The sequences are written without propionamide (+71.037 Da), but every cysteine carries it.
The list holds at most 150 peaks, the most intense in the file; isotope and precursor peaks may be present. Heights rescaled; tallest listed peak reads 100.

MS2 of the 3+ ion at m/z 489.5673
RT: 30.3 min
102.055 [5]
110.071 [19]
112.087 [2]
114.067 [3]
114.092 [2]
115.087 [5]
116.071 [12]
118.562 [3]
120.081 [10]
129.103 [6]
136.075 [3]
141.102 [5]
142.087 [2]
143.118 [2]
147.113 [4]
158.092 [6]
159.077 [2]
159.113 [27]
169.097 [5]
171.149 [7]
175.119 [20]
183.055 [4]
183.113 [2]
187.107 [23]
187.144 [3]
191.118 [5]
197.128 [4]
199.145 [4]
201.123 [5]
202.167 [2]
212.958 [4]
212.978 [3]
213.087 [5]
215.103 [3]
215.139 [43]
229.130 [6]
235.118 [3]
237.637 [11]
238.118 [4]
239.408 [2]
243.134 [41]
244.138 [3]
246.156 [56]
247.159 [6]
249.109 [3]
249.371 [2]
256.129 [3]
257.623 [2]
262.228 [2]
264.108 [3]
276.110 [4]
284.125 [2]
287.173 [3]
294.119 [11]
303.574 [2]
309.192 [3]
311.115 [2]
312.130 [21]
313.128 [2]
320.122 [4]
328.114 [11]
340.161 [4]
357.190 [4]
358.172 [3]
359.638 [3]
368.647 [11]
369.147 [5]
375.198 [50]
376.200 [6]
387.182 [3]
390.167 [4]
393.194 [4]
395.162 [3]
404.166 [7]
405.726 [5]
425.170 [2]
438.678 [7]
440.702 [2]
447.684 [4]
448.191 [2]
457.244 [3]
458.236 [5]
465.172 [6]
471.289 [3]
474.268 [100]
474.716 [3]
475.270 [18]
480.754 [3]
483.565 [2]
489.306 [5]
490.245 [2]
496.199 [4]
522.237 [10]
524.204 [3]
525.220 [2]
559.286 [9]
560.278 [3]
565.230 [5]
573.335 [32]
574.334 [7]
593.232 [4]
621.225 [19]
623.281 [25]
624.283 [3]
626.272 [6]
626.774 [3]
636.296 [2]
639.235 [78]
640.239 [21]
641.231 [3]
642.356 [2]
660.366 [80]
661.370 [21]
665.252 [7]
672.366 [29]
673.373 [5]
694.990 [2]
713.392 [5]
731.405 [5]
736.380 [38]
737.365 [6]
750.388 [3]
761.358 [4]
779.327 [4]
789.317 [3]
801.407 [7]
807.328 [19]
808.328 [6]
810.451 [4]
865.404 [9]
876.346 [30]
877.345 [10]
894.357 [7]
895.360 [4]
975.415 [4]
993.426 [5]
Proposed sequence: GTPCYVDSEGIVR
Conf.: 90%
Other contenders: none in contention
Modifications: only the fixed ones; Monoisotopic mass: 1465.6871 Da; Intensity explained: 21%; Bond coverage: 6 of 12; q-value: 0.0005; Measured neutral mass: 1465.680 Da
Annotated peaks: immonium E = 102.055; immonium R-NH3 = 112.087; immonium Y = 136.075; y1-NH3 = 158.092; b2 = 159.077; y1 = 175.119; b3-H2O = 238.118; b3 = 256.129; y5 2+ = 287.173; p-H2O 3+ = 483.565; y5 = 573.335; y5 iso1 = 574.334; b5 = 593.232; y6-H2O = 642.356; y6 = 660.366; y6 iso1 = 661.370; b7-H2O = 789.317; b7 = 807.328; b7 iso1 = 808.328; b8-H2O = 876.346; b8-H2O iso1 = 877.345; b8 = 894.357; b8 iso1 = 895.360

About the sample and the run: Taxon: Bos taurus. Recorded for this sample: strain: German Holstein; material: kidney cortex and medulla; medium: total mixed ration, 15% crude protein. Digestion protease: trypsin. Which instrument? Q Exactive HF.